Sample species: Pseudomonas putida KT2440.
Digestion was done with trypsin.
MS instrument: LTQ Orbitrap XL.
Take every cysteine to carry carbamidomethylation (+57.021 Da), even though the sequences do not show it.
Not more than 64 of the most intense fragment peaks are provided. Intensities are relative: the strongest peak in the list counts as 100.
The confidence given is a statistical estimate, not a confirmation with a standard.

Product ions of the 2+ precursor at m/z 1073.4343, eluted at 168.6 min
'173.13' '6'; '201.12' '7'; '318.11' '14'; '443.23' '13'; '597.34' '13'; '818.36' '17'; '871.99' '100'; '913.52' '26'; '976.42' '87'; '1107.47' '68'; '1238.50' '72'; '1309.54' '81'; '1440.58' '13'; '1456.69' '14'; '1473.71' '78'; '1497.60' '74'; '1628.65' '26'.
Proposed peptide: TVMGEMGMAMMGTGCASGPNR
Posterior probability: 99%
PTMs: only the fixed ones
Mass error: -2.9 ppm
Share of listed intensity explained: 67%
Cleavages seen: 10 of 20
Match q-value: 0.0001
Species: Pseudomonas putida
Identified fragments:
- y4, 443.23
- y8, 818.36
- y10 +GT, 976.42
- y11 +M, 1107.47
- y12 +M, 1238.50
- y13 +A, 1309.54
- y14 +M, 1440.58
- y15 +G, 1497.60
- y16 +M, 1628.65
- b2 +TV, 201.12
- a2, 173.13
- internal MGE, 318.11